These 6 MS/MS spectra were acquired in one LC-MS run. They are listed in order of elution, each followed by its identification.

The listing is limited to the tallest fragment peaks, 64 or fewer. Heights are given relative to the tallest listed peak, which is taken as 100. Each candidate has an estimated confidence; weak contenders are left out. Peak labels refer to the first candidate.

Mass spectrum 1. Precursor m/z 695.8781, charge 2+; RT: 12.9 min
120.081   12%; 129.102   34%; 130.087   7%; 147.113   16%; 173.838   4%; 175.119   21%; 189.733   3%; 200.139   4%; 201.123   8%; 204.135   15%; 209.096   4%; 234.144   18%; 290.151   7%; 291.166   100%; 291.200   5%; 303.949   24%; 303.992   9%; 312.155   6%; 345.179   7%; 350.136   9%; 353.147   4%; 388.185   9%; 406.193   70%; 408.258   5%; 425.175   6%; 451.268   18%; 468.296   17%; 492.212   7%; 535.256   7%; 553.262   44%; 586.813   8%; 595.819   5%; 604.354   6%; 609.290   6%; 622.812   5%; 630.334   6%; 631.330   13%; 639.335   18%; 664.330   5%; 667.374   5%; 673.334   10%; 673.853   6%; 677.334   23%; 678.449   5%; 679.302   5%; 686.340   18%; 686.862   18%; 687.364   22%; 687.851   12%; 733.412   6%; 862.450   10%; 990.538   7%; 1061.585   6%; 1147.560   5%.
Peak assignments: 147.113 -> y1; 234.144 -> y2; 733.412 -> y6; 862.450 -> y7; 990.538 -> y8; 1061.585 -> y9; 595.819 -> y10^2+; 639.335 -> y11^2+; 201.123 -> b2; 622.812 -> b11^2+; 129.102 -> y1-H2O; 130.087 -> y1-NH3; 345.179 -> y3-H2O; 586.813 -> y10-H2O^2+; 630.334 -> y11-H2O^2+; 312.155 -> b3-H2O; 686.862 -> precursor-H2O^2+; 687.364 -> precursor-NH3^2+
Potential peptides: {"ISEAKEELKESK": "99%"}
Residues whose order the peaks leave open: E7-E10

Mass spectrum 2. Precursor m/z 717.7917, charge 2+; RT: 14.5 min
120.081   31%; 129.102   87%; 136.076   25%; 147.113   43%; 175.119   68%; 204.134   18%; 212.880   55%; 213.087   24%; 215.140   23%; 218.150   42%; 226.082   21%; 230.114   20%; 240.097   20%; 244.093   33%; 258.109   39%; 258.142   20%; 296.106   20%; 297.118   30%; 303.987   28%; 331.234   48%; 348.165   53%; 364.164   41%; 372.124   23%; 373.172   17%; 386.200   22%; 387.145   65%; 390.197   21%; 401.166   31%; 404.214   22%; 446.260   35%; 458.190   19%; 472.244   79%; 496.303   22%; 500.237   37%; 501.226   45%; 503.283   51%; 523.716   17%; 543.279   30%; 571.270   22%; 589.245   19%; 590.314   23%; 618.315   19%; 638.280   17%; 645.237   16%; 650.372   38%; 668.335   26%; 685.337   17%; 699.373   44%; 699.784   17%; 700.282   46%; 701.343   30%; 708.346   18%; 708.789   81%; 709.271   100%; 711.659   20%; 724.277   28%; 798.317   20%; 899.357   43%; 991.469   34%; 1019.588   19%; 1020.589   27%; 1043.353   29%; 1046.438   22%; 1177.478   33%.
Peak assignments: 147.113 -> y1; 204.134 -> y2; 364.164 -> y3; 501.226 -> y4; 638.280 -> y5; 798.317 -> y6; 899.357 -> y7; 1046.438 -> y8; 523.716 -> y8^2+; 1177.478 -> y9; 589.245 -> y9^2+; 258.109 -> b2; 129.102 -> y1-H2O; 645.237 -> y10-NH3^2+; 240.097 -> b2-H2O; 372.124 -> b3-NH3; 230.114 -> a2; 708.789 -> precursor-H2O^2+; 709.271 -> precursor-NH3^2+; 120.081 -> immonium F
Potential peptides: {"QEMFTC(cam)HHC(cam)GK": "99%"}
Residues whose order the peaks leave open: Q1-E2

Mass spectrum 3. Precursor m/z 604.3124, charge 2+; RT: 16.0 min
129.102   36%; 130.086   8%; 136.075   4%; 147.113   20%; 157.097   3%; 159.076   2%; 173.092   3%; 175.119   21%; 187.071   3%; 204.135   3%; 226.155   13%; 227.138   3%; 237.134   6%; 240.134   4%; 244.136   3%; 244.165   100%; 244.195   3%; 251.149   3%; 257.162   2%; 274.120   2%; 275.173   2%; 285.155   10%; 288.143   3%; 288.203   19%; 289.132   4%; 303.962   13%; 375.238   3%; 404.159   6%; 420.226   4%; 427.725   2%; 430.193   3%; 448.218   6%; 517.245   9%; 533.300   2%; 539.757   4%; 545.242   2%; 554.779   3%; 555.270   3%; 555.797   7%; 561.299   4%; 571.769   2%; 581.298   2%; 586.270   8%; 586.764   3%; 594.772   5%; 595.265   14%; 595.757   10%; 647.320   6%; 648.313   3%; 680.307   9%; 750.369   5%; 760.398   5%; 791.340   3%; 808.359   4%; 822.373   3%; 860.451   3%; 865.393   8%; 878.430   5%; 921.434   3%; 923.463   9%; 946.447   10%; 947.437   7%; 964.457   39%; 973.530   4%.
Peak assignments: 147.113 -> y1; 244.165 -> y2; 647.320 -> y5; 760.398 -> y6; 923.463 -> y7; 554.779 -> y9^2+; 157.097 -> b2; 285.155 -> b3; 448.218 -> b4; 561.299 -> b5; 964.457 -> b8; 130.086 -> y1-NH3; 226.155 -> y2-H2O; 227.138 -> y2-NH3; 946.447 -> b8-H2O; 947.437 -> b8-NH3; 129.102 -> a2; 257.162 -> a3; 420.226 -> a4; 274.120 -> int IC(cam); 289.132 -> int C(cam)K; 404.159 -> int C(cam)KD; 517.245 -> int IC(cam)KD; 136.075 -> immonium Y
Potential peptides: {"VGQYIC(cam)KDPK": "99%"}
Residues whose order the peaks leave open: C6-D8

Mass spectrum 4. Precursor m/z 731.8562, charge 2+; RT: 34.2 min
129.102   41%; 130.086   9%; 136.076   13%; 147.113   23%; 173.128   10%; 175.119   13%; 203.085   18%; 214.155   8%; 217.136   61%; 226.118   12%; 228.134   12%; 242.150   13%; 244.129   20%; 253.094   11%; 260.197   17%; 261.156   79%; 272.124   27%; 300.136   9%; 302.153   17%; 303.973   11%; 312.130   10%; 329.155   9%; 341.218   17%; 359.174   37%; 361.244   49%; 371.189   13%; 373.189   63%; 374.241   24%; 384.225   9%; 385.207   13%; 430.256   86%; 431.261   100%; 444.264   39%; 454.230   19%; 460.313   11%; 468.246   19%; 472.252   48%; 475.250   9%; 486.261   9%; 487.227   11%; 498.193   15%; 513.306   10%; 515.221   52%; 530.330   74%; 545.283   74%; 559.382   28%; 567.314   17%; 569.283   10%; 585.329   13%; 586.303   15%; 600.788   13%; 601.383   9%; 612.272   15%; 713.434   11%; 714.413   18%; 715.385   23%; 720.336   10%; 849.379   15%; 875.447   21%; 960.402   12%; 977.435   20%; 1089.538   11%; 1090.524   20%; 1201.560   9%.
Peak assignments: 147.113 -> y1; 475.250 -> y4; 720.336 -> y6; 849.379 -> y7; 977.435 -> y8; 1090.524 -> y9; 373.189 -> b3; 129.102 -> y1-H2O; 130.086 -> y1-NH3; 960.402 -> y8-NH3; 1201.560 -> y10-NH3; 600.788 -> y10-H2O^2+; 217.136 -> a2
Potential peptides: {"MIQIQENMAEQK": "99%"}
Residues whose order the peaks leave open: M1-Q3, N7-M8, A9-Q11

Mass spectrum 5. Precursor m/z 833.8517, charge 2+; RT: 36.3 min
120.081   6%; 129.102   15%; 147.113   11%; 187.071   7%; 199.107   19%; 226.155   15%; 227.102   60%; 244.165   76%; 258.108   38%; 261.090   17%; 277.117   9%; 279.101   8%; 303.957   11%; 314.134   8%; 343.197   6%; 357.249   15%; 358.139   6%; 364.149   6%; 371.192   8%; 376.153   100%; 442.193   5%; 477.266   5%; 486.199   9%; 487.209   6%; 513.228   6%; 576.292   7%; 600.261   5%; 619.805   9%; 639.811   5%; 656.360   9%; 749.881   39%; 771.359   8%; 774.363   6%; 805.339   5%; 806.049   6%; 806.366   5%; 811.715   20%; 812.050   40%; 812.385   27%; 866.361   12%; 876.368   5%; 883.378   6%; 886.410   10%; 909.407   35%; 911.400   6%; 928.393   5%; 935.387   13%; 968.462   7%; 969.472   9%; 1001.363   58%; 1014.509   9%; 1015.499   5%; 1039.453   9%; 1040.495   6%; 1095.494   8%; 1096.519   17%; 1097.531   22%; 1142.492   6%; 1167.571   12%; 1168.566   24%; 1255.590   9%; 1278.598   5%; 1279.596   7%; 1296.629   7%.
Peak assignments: 279.101 -> y2; 376.153 -> y3; 277.117 -> b2; 364.149 -> b3; 805.339 -> b7; 876.368 -> b8; 261.090 -> y2-H2O; 358.139 -> y3-H2O; 486.199 -> y4-H2O; 120.081 -> immonium F
Potential peptides: {"FESPESQASAEQPEM": "90%"}
Residues whose order the peaks leave open: F1-E2, P4-Q7, S9-Q12, E14-M15

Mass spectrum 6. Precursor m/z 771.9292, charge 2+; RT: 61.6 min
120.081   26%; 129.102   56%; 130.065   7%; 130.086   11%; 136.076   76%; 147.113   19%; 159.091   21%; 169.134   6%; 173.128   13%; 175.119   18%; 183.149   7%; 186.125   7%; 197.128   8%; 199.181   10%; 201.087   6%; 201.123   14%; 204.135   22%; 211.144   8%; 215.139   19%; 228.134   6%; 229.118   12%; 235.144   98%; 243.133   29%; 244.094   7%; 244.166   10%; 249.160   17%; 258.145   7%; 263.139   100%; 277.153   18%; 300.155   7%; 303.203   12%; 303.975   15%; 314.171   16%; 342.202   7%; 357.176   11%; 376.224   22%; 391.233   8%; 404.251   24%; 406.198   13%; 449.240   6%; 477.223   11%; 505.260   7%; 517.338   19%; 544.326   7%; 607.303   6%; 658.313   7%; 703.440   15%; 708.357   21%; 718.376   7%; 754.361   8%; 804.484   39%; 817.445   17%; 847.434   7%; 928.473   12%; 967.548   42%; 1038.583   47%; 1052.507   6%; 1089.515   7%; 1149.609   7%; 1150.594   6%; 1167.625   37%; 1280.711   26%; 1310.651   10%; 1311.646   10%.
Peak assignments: 147.113 -> y1; 204.135 -> y2; 303.203 -> y3; 404.251 -> y4; 517.338 -> y5; 703.440 -> y7; 804.484 -> y8; 967.548 -> y9; 1038.583 -> y10; 1167.625 -> y11; 1280.711 -> y12; 263.139 -> b2; 376.224 -> b3; 129.102 -> y1-H2O; 130.086 -> y1-NH3; 186.125 -> y2-H2O; 1149.609 -> y11-H2O; 1150.594 -> y11-NH3; 235.144 -> a2; 173.128 -> int TV-CO; 197.128 -> int LT-H2O; 201.087 -> int EA; 201.123 -> int TV; 215.139 -> int LT; 243.133 -> int LE; 249.160 -> int YL-CO; 258.145 -> int TVG; 277.153 -> int YL; 314.171 -> int LEA; 406.198 -> int YLE; 136.076 -> immonium Y
Potential peptides: {"VYLEAYTSVLTVGK": "99%"}
Residues whose order the peaks leave open: V1-Y2, S8-V9

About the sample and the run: Sample: Homo sapiens. For digestion, trypsin was used. Acquisition: HCD on Q Exactive HF.